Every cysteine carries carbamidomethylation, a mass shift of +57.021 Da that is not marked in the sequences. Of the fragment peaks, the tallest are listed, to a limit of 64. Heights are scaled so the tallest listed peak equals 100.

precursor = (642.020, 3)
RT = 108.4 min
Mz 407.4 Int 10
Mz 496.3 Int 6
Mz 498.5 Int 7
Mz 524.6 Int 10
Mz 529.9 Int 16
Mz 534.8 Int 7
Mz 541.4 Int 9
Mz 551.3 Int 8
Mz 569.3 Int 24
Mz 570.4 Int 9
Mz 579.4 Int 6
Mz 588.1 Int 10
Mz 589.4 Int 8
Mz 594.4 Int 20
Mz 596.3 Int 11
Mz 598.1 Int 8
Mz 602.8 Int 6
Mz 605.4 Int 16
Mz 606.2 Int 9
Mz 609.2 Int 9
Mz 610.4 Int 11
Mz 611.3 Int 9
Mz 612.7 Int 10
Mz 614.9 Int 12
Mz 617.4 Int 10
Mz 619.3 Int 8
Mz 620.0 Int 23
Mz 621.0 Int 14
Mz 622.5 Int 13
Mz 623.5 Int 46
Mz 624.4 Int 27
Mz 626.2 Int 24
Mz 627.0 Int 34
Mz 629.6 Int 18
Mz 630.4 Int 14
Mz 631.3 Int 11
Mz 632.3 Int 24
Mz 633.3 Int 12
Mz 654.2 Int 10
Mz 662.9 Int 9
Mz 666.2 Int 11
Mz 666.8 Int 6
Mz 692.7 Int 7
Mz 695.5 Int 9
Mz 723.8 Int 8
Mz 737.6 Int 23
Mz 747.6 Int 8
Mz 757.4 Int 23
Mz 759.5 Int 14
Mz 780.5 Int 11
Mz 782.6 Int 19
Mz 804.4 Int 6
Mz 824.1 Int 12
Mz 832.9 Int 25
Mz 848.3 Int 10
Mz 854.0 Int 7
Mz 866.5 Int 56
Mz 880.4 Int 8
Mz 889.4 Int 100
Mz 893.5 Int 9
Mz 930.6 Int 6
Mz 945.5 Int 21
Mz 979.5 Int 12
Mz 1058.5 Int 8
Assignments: y3 407.4 | y5 622.5 | y6 737.6 | y7 866.5 | y8 979.5 | y11^2 692.7 | b5 541.4 | b7 782.6 | b8 945.5 | b9^2 529.9 | b10^2 594.4 | b12^2 695.5 | b13^2 759.5 | b15^2 889.4 | y5-NH3 605.4 | y10-H2O^2 627.0
Interpretation: KGELILQYLEDSQFLK
Match confidence: secure
Other contenders: -
Elemental formula: C89H142N20O27; Explained intensity: 39%; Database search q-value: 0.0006; From protein: Epsin-5 (ENT5, Q03769); Residues: 166-181; Precursor neutral mass: 1923.038 Da; Order not fixed by the main ion series: K1-I5, L6-Q7, F14-L15

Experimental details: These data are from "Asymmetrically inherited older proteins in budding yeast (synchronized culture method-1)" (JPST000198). The sample material stems from Saccharomyces cerevisiae. Recorded for this sample: material: mother cells; treatment: alpha-factor synchronization; time: one cell cycle after G1 release; fraction: fraction 5. The protease here was trypsin. Source instrument: LTQ Orbitrap. Fragment m/z values are accurate only to about 0.5.